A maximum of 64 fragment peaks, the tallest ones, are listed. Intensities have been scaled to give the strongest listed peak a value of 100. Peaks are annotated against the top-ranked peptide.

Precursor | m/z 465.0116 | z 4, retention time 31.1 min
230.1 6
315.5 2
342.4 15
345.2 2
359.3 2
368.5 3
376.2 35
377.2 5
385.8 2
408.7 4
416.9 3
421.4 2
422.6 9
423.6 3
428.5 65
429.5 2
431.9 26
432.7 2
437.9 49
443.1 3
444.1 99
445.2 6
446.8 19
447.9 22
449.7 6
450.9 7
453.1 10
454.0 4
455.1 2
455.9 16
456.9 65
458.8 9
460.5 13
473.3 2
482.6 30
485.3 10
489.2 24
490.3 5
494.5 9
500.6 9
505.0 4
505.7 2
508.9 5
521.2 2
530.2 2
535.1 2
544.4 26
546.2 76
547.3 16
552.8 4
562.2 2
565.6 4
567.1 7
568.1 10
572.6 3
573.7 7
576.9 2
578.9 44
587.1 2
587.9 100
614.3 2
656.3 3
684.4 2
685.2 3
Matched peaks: [(587.9, "b9++"), (546.2, "y3"), (456.9, "b11+++"), (437.9, "b10+++"), (578.9, "b9-H2O++"), (376.2, "y1"), (544.4, "b8++"), (489.2, "y2"), (547.3, "y3 isotope"), (460.5, "prec-H2O++++"), (453.1, "y11+++"), (490.3, "y2 isotope"), (377.2, "y1 isotope")]
First choice: [+229.1629]-DREGEVTASHGLK[+229.1629], near certain, 99%
Modified residues: a TMT 6/10/11-plex tag on the N-terminus and a TMT 6/10/11-plex tag on K13
Precursor mass error: +0.8 ppm
Explained intensity: 50%
Bonds covered: 6 of 12
Protein match: Protein furry homolog (Fry, E9Q8I9)
Position in protein: 1390-1402
Taxon: Mus musculus
Order not fixed by the main ion series: D1-R2, E3-A8

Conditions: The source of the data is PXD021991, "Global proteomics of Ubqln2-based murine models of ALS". The study's record names Homo sapiens and Mus musculus. Recorded for this sample: material: hippocampus; tmt channels: Ubqln2 knockout and wild type littermates mixed; method: TMT10-plex SPS-MS3, Orbitrap Fusion; fraction: 10. Proteins were proteolysed with trypsin. Fragmented using CID. Fragment m/z values are accurate only to about 0.5.